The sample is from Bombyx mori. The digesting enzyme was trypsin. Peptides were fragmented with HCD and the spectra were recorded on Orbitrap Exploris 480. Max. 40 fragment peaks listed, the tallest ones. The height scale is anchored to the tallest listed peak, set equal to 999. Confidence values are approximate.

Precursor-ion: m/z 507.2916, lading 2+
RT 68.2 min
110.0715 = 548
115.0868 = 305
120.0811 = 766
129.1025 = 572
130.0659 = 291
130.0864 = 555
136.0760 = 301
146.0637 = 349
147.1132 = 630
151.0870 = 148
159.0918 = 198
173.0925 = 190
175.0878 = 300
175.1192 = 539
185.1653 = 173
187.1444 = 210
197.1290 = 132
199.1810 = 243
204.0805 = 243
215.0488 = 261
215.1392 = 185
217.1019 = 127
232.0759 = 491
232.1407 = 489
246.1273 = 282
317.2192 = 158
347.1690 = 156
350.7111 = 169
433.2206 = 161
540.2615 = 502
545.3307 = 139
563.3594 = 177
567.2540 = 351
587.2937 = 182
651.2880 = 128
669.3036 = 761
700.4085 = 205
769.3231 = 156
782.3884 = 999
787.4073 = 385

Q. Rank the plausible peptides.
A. EALHFVGLK (confidence 99%)

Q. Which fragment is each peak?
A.
147.11: y(1)
317.22: y(3)
563.36: y(5)
350.71: y(6) 2+
129.10: y(1)-H2O
130.09: y(1)-NH3
433.22: b(4)-H2O
173.09: a(2)
110.07: Imm-H
120.08: Imm-F